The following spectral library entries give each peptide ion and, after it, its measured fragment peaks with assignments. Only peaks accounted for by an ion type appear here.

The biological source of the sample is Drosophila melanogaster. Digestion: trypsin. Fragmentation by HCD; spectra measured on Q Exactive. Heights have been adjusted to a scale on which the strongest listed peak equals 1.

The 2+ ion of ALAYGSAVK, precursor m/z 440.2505
72.081	0.09 = imm(V)
84.081	0.09 = imm(K-17)
86.097	0.74 = imm(L/I)
129.102	0.09 = y1-18
130.086	0.05 = y1-17
136.076	0.16 = imm(Y)
147.113	0.12 = y1
157.133	1.00 = a2
185.128	0.36 = b2
198.087	0.06 = internal GSA-18
207.113	0.07 = internal AY-28
216.097	0.02 = internal GSA
228.171	0.01 = a3
235.108	0.03 = internal AY
246.181	0.09 = y2
256.165	0.05 = b3
258.144	0.01 = internal SAV
290.113	0.01 = internal YGS-18
292.129	0.02 = internal AYG
308.123	0.02 = internal YGS
315.166	0.02 = internal GSAV
317.217	0.05 = y3
379.162	0.04 = internal AYGS
404.249	0.03 = y4
443.260	0.02 = y5-18
461.272	0.13 = y5
624.334	0.10 = y6
695.369	0.16 = y7
Confidence: almost certain, 99%

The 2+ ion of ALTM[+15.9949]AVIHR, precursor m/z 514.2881
72.082	0.13 = imm(V)
74.061	0.20 = imm(T)
86.097	1.00 = imm(L/I)
104.053	0.05 = imm(M)
110.072	0.57 = imm(H)
112.087	0.06 = imm(R-17)
157.134	0.81 = a2
158.093	0.06 = y1-17
175.119	0.73 = y1
185.129	0.38 = b2
268.165	0.09 = b3-18
286.177	0.11 = b3
295.151	0.04 = y2-17
312.179	0.26 = y2
320.128	0.09 = internal TM[+15.9949]A
339.706	0.07 = y6-64^2+
371.704	0.13 = y6^2+
390.230	0.12 = y7-64^2+
408.238	0.04 = y3-17
413.222	0.05 = y7-18^2+
419.198	0.05 = internal TM[+15.9949]AV
422.229	0.18 = y7^2+
425.263	0.35 = y3
505.781	0.05 = precursor-17^2+
524.329	0.28 = y4
595.368	0.68 = y5
678.405	0.26 = y6-64
742.404	0.15 = y6
779.454	0.32 = y7-64
843.453	0.14 = y7
Confidence: almost certain, 99%